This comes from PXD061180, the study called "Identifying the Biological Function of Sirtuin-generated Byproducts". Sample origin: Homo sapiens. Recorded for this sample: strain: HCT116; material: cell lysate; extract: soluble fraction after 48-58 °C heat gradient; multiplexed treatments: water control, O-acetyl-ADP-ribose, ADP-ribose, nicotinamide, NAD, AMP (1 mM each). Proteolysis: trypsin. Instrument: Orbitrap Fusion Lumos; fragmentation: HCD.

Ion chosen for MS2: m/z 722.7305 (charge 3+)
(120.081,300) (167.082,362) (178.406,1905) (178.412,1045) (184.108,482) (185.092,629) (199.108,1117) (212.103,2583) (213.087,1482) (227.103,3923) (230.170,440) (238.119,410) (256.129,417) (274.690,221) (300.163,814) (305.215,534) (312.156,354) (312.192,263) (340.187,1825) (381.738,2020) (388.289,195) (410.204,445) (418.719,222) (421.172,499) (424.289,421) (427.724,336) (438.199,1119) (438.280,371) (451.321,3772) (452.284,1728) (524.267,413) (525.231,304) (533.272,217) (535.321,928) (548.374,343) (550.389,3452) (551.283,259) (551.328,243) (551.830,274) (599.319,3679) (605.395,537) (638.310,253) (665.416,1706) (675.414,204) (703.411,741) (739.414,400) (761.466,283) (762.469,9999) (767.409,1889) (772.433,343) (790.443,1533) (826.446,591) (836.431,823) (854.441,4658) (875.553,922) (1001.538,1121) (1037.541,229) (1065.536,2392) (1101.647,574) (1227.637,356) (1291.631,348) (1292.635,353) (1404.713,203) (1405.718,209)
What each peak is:
* 451.321 = y1
* 550.389 = y2
* 665.416 = y3
* 762.469 = y4
* 381.738 = y4 2+
* 875.553 = y5
* 438.280 = y5 2+
* 1101.647 = y7
* 551.328 = y7 2+
* 452.284 = b1
* 599.319 = b2
* 767.409 = b4
* 854.441 = b5
* 1065.536 = b7
* 1291.631 = b9
* 1404.713 = b10
* 535.321 = b2-CH4SO
* 703.411 = b4-CH4SO
* 790.443 = b5-CH4SO
* 836.431 = b5-H2O
* 1001.538 = b7-CH4SO
* 1227.637 = b9-CH4SO
* 424.289 = a1
* 739.414 = a4
* 826.446 = a5
* 1037.541 = a7
* 167.082 = internal SP-H2O
* 184.108 = internal PN-CO
* 185.092 = internal SP
* 199.108 = internal PE-CO
* 212.103 = internal PN
* 213.087 = internal PD
* 227.103 = internal PE
* 238.119 = internal PAS-H2O
* 256.129 = internal PAS
* 312.156 = internal PDV
* 340.187 = internal PEL
* 438.199 = internal PNPE
* 551.283 = internal PNPEL
* 120.081 = imm(F)
* 305.215 = cleaved tag
* 551.830 = y7 2+ isotope
* 1292.635 = b9 isotope
* 1405.718 = b10 isotope
Shortlist: {"(tmtpro)-FM(ox)PASPNPELPDVK(tmtpro)": "secure, 99%"}
Modified residues: a TMTpro tag on the N-terminus, oxidation on M2 and a TMTpro tag on K14 | Calculated mass: 2165.1688 Da | Error: +0.4 ppm | Backbone bonds with an ion: 10 of 13 | Protein match: Vitamin D-binding protein (GC, Q3MHN5) | Location: 313-326 | Taxon: Bos taurus | Cleavage: one end was not made by the enzyme | Stretches of unproven order: P3-A4, P6-N7, P8-E9